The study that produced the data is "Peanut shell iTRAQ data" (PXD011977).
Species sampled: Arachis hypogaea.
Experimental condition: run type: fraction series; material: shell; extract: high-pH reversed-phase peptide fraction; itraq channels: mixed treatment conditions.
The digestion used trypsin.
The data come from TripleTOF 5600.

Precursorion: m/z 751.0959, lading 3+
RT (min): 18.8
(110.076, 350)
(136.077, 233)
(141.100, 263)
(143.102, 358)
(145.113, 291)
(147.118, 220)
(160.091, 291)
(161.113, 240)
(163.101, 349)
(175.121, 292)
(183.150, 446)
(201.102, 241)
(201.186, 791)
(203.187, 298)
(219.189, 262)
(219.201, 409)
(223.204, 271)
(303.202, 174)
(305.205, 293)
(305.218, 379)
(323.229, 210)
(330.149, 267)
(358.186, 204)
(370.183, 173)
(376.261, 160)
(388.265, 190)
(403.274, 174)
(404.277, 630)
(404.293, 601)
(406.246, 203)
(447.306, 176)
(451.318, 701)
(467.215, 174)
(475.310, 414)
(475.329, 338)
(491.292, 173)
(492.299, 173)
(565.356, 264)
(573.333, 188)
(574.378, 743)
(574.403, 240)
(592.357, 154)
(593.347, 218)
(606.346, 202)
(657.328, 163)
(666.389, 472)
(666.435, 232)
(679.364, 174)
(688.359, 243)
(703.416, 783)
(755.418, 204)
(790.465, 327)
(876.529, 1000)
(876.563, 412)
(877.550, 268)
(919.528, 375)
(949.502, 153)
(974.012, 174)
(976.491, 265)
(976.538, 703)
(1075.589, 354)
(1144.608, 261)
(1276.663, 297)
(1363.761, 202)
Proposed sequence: (+304.21)-VAVESEGVSNVPLTNK(+304.21)
Confidence: 99%
Runners-up: nothing close
Modified residues: an iTRAQ 8-plex tag on the N-terminus and an iTRAQ 8-plex tag on K16 | Elemental formula: C84[13C]14H167N25[15N]2O32 | Precursor mass error: -1.0 ppm | Share of listed intensity explained: 34% | Neutral mass: 2250.266 Da | Residues whose order the peaks leave open: E6-G7, S9-N10, P12-L13
Fragment matches:
404.277,b1
451.318,y1
475.310,b2
565.356,y2
574.378,b3
666.389,y3
703.416,b4
790.465,b5
876.529,y5
976.538,b7
1075.589,b8
1144.608,b9-H2O
1276.663,b10